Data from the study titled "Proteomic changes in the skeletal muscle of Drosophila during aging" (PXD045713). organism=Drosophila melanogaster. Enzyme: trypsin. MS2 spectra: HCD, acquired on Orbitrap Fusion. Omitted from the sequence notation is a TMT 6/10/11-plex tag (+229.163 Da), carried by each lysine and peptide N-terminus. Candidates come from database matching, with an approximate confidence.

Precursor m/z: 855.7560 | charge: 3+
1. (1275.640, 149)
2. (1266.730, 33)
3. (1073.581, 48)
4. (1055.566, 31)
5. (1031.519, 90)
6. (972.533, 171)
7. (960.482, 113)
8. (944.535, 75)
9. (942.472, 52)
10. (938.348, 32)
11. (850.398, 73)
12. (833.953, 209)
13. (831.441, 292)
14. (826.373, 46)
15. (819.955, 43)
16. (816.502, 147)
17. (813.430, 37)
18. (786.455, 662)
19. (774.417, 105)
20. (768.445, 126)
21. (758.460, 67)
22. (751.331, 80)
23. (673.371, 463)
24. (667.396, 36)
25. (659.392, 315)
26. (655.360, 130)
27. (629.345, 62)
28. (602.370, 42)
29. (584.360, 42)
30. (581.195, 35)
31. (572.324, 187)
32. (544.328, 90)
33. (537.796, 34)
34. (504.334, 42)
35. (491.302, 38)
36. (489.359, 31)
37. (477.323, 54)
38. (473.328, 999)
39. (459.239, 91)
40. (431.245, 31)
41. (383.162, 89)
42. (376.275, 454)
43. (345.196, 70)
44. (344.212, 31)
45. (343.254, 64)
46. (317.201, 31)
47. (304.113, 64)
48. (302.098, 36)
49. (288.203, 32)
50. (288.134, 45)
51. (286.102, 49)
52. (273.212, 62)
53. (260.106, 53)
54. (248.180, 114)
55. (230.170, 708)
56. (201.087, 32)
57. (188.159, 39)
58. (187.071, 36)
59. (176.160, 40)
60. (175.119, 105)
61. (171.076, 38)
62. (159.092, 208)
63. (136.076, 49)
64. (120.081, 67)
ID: DNLTLWTSDMQAEGDGEPK (99%)
Mods: only the fixed ones
Chemical formula: C104[13C]8H175N25[15N]2O39S
Monoisotopic mass: 2564.2470 Da
Bonds covered: 16 of 18
Protein: 14-3-3 protein epsilon (14-3-3epsilon-RD, D3DMY5)
Measured neutral mass: 2564.246 Da
Residues the ladder does not order: S8-D9, M10-Q11
What each peak is:
| m/z | ion |
|---|---|
| 473.328 | y2 |
| 230.170 | intact tag |
| 786.455 | b5 |
| 673.371 | b4 |
| 376.275 | y1 |
| 659.392 | y4 |
| 831.441 | y6 |
| 159.092 | imm(W) |
| 572.324 | b3 |
| 972.533 | b6 |
| 1275.640 | b9 |
| 655.360 | b4-H2O |
| 768.445 | b5-H2O |
| 960.482 | y7 |
| 774.417 | y5 |
| 459.239 | b2 |
| 544.328 | a3 |
| 1031.519 | y8 |
| 944.535 | a6 |
| 345.196 | b1 |
| 758.460 | a5 |
| 304.113 | int. TSD |
| 260.106 | int. MQ |
| 942.472 | y7-H2O |
| 286.102 | int. TSD-H2O |
| 1073.581 | b7 |
| 288.134 | int. WT |
| 602.370 | y3 |
| 584.360 | y3-H2O |
| 813.430 | y6-H2O |
| 187.071 | int. EG |
| 302.098 | int. EGD |
| 201.087 | int. AE |
| 317.201 | a1 |
| 1055.566 | b7-H2O |
| 431.245 | a2 |